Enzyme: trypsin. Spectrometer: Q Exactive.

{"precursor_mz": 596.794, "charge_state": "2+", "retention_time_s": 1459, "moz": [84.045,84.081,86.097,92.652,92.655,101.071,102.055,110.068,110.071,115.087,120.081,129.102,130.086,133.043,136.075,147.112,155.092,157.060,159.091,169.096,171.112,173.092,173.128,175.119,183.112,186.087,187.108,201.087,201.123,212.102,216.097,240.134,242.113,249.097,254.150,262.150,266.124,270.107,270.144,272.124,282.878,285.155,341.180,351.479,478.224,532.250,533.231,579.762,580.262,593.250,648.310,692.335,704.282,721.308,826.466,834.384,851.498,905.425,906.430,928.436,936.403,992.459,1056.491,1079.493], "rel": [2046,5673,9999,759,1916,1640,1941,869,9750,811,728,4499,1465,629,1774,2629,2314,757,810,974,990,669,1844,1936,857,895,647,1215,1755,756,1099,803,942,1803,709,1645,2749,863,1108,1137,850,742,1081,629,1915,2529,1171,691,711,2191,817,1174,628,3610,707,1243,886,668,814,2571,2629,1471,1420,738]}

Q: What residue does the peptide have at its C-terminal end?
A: Residue: arginine (R).

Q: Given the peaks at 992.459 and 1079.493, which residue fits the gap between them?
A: The spacing of 87.034 matches serine (S), whose residue mass is 87.032.

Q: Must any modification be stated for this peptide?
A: Modifications to report: none.

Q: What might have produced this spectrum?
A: LSSALQDSESR - firm, 99%

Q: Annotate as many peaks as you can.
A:
m/z 175.119: y(1)+
m/z 262.150: y(2)+
m/z 478.224: y(4)+
m/z 593.250: y(5)+
m/z 721.308: y(6)+
m/z 905.425: y(8)+
m/z 992.459: y(9)+
m/z 1079.493: y(10)+
m/z 201.123: b(2)+
m/z 704.282: y(6)-NH3+
m/z 183.112: b(2)-H2O+
m/z 270.144: b(3)-H2O+
m/z 341.180: b(4)-H2O+
m/z 173.128: a(2)+
m/z 84.045: immonium E-H2O
m/z 86.097: immonium L/I
m/z 101.071: immonium Q
m/z 102.055: immonium E

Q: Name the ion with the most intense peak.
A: Identity of m/z 86.097: immonium L/I - the immonium ion of leucine or isoleucine.